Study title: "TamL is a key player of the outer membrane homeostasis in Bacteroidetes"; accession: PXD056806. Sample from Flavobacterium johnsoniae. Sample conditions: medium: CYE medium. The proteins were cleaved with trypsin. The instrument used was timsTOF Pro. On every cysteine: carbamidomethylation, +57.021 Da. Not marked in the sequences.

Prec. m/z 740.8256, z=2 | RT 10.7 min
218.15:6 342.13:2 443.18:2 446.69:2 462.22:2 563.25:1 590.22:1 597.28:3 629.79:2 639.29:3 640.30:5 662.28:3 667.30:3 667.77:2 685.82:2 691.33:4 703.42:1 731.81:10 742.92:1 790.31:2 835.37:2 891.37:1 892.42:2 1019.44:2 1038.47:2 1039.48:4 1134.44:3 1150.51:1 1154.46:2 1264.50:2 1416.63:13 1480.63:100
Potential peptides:
1. M[+15.9949]GHTFAETQDEAK | confident, 99%
Mods: oxidation on M1 | Calculated mass: 1479.6300 Da | Mass error: +4.5 ppm | Share of listed intensity explained: 76% | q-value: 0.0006 | Precursor neutral mass: 1479.637 Da | Specificity: one end was not made by the enzyme
Ion assignments: parent 1480.63, parent-H2O^2 731.81, y2 218.15, y6 691.33, b10 1134.44, b6-CH4SO 597.28, y12^2 667.30, y11-H2O^2 629.79, y4 462.22, b3 342.13, b9 1019.44, b4 443.18, b12^2 667.77, b7 790.31, y9 1038.47, b8 891.37